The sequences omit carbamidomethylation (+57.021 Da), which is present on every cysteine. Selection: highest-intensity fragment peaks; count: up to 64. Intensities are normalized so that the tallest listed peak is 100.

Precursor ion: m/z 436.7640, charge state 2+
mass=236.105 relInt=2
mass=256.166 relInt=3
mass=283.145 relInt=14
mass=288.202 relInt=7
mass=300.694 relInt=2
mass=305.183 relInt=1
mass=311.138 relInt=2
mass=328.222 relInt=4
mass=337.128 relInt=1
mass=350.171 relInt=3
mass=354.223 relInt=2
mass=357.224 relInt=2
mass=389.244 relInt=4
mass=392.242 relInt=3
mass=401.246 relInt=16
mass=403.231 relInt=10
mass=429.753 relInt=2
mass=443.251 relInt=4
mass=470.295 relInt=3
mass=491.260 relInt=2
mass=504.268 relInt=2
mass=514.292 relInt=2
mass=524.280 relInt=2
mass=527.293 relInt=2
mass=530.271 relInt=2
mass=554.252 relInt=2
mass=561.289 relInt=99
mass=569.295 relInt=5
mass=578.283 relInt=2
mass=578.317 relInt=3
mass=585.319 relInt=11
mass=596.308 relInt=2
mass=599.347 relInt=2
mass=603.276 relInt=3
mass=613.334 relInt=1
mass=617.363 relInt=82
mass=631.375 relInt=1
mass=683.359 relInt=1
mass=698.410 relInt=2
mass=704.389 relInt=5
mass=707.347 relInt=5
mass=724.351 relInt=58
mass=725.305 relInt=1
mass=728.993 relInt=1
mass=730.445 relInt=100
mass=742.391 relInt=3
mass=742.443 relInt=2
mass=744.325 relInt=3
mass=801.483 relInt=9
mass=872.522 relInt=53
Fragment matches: b3+ = 256.166, y2+ = 288.202, int(IK(+86.04)) = 328.222, y6-H2O++ = 392.242, y6++ = 401.246, y3+ = 403.231, int(IK(+86.04)D) = 443.251, b4+ = 470.295, b5+ = 585.319, y4-H2O+ = 599.347, y4+ = 617.363, b6+ = 698.410, y5+ = 730.445, y6+ = 801.483, precursor+ = 872.522
Likeliest peptide: AAIK(+86.04)DIR 40% / AALK(+86.04)DIR 40% / AALETVIR 5%
Observed mass: 871.513 Da

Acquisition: Sample species: Mus musculus. Sample conditions: material: kidney. Enzyme used for proteolysis: trypsin. Analysis was carried out on timsTOF Pro. Charge deconvolution was applied to those fragments whose charge was readable.